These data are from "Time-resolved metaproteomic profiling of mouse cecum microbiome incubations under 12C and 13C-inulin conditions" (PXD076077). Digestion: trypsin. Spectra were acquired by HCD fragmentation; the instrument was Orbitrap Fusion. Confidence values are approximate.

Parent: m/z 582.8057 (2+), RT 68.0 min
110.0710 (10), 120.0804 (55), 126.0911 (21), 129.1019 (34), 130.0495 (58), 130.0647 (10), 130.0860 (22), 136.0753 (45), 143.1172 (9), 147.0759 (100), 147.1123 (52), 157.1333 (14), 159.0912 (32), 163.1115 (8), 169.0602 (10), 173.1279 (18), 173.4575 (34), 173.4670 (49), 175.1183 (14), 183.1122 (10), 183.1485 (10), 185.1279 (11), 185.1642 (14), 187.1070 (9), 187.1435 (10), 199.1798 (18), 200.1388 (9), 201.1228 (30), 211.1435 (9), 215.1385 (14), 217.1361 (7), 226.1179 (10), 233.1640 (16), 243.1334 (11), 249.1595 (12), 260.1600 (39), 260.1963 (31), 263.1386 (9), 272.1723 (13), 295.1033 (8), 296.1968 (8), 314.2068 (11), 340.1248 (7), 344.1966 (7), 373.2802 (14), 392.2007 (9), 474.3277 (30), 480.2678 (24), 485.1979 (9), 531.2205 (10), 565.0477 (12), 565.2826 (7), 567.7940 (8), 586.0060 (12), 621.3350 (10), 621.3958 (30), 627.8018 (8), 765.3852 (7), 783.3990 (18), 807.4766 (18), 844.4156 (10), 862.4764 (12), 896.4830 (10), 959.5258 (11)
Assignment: EGGNWFTLLK
Reliability: high, 99%
Modifications: none | Elemental formula: C55H81N13O15 | Calculated mass: 1163.5975 Da | Matched intensity: 28% | Bond coverage: 6 of 9 | Precursor neutral mass: 1163.597 Da
Fragment assignments:
| m/z | ion |
|---|---|
| 147.1123 | y1 |
| 260.1963 | y2 |
| 373.2802 | y3 |
| 474.3277 | y4 |
| 621.3958 | y5 |
| 807.4766 | y6 |
| 129.1019 | y1-H2O |
| 130.0860 | y1-NH3 |
| 169.0602 | b2-H2O |
| 340.1248 | b4-H2O |
| 120.0804 | imm. F |
| 159.0912 | imm. W |